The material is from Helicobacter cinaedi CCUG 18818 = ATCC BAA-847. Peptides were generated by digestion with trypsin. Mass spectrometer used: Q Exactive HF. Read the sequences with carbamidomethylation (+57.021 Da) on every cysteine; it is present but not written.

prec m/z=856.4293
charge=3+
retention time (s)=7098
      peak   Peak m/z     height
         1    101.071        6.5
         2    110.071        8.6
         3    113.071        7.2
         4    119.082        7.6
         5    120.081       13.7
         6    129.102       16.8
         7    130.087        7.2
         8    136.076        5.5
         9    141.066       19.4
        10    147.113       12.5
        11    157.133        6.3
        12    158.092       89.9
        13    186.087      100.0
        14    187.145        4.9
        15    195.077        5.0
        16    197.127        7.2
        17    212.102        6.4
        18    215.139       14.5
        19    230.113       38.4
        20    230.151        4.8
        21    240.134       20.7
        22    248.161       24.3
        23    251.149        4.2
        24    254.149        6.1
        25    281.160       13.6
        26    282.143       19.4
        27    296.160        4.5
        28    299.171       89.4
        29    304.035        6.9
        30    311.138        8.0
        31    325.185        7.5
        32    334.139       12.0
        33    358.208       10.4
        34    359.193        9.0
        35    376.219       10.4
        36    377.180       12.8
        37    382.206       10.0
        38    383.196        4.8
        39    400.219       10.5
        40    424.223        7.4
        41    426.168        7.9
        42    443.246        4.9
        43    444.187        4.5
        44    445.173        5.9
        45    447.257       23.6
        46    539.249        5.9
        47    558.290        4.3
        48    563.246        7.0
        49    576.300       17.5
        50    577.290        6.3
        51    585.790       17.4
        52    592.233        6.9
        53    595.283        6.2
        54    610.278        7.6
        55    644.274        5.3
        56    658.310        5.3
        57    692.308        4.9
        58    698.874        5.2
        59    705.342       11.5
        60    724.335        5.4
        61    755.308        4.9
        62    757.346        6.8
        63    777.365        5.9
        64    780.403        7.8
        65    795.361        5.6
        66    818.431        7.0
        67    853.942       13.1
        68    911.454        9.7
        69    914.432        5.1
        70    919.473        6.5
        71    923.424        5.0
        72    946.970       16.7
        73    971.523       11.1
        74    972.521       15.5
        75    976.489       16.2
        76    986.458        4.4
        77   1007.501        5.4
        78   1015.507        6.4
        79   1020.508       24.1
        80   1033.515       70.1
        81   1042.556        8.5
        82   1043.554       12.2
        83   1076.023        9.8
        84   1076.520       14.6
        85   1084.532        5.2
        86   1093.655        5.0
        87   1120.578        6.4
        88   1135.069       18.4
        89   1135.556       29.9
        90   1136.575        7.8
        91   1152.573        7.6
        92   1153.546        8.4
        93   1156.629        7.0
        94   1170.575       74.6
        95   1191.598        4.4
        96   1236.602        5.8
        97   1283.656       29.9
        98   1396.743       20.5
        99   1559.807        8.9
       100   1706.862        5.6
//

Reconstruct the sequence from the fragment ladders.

Charge 3+ and m/z 856.4293 put the neutral mass of the precursor at 2566.266 Da.

The y-ion series, read from the C-terminus, with a start of 19.018 (water plus a proton):
y1 147.113: +128.095 = K
y2 248.161: +101.048 = T
y3 376.219: +128.058 = Q
y4 447.257: +71.038 = A
y5 576.300: +129.043 = E
y6 705.342: +129.042 = E
y7 818.431: +113.089 = L/I
y8 919.473: +101.042 = T
y9 976.489: +57.016 = G
y10 1033.515: +57.026 = G
y11 1170.575: +137.060 = H
y12 1283.656: +113.081 = L/I
y13 1396.743: +113.087 = L/I
y14 1559.807: +163.064 = Y
y15 1706.862: +147.055 = F
Intact peptide (MH+) less the final y ion: 860.41 = an open gap

The b series goes from the N-terminus, and its starting value is a proton (1.007):
b2 186.087: +185.080 = a gap that may be A + N, or G + Q (this step gives no order)
b3 299.171: +113.084 = L/I
b4 400.219: +101.048 = T

Given the precursor mass, the b ion at 400.219 and the y ion at 1706.862 break bonds that are 461.20 apart: an open gap

Result: [185.080]LT[461.20]FYLLHGGTLEEAQTK, incomplete where a mass is shown. Leu and Ile weigh the same, so both are written L.

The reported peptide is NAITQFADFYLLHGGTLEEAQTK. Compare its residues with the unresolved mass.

- NA: calculated 185.080, observed 185.080
- QFAD: calculated 461.191, observed 461.20
Whole peptide: calculated 2566.270 Da, measured 2566.266.

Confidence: confident, 99%
Marked peaks: 101.071 Imm-Q, 110.071 Imm-H, 120.081 Imm-F, 129.102 y1-H2O, 130.087 y1-NH3, 136.076 Imm-Y, 147.113 y1, 158.092 a2, 186.087 b2, 187.145 internal-IT-CO, 197.127 internal-IT-H2O, 212.102 internal-TQ-H2O, 215.139 internal-IT, 230.113 internal-TQ, 230.151 y2-H2O, 248.161 y2, 251.149 internal-LH, 281.160 b3-H2O, 282.143 b3-NH3, 299.171 b3, 311.138 internal-FY, 334.139 internal-FAD, 358.208 y3-H2O, 359.193 y3-NH3, 376.219 y3, 377.180 internal-TQF, 382.206 b4-H2O, 383.196 b4-NH3, 400.219 b4, 424.223 internal-FYL, 426.168 internal-DFY, 447.257 y4, 539.249 internal-DFYL, 558.290 y5-H2O, 576.300 y5, 585.790 y11 2+, 698.874 y13 2+, 705.342 y6, 780.403 y14 2+, 818.431 y7, 853.942 y15 2+, 911.454 y16 2+, 919.473 y8, 946.970 y17 2+, 976.489 y9, 1015.507 y10-H2O, 1020.508 y18 2+, 1033.515 y10, 1076.023 y19-NH3 2+, 1076.520 y19-NH3 2+ isotope, 1084.532 y19 2+, 1135.069 y20 2+, 1152.573 y11-H2O, 1170.575 y11, 1191.598 y21 2+, 1283.656 y12, 1396.743 y13, 1559.807 y14, 1706.862 y15